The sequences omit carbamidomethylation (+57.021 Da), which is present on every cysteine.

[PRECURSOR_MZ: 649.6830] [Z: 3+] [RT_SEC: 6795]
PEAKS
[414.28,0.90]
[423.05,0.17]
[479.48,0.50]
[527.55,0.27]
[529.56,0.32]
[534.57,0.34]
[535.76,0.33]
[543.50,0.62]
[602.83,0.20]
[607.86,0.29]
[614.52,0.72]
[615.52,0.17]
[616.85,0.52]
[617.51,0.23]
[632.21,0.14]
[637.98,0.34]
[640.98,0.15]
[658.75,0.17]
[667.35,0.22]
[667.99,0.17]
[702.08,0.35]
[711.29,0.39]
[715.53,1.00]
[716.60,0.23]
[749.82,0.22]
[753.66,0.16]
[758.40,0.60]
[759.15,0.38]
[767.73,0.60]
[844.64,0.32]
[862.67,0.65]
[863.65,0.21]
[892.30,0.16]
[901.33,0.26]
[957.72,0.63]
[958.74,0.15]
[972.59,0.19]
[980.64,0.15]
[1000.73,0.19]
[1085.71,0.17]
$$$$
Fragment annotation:
ion	m/z
y4	414.28
y5	527.55
b10(2+)	543.50
y6	614.52
y6 isotope	615.52
b11(2+)	616.85
b12(2+)	667.35
b13(2+)	711.29
y7	715.53
y7 isotope	716.60
y14-H2O(2+)	753.66
b14(2+)	767.73
b16(2+)	844.64
y8	862.67
y8 isotope	863.65
b17-H2O(2+)	892.30
b17(2+)	901.33
b9	972.59
b10	1085.71
Hits:
1. AQHSQSLYGLFTSIPGLK 90%
Modified residues: none; Chemical formula: C89H139N23O26; Precursor mass error: +0.5 ppm; Share of listed intensity explained: 56%; Cleavages seen: 8 of 17; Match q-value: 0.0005; Protein: Acetoin:2,6-dichlorophenolindophenol oxidoreductase subunit beta (acoB, O34591); Protein positions: 140-157; Protein's organism: Bacillus subtilis; Neutral mass: 1946.027 Da; Order taken from the database: A1-G9, P15-G16

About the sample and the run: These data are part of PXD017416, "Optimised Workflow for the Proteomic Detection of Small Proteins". Source organism: Bacillus subtilis subsp. subtilis str. 168. Conditions of this sample: strain: 168 trp+; material: cells; extract: trypsin digest; method: LTQ Orbitrap Elite, CID. Proteins were cut into peptides with trypsin. Ions fragmented via CID. MS2 resolution: low (0.5 m/z tolerance).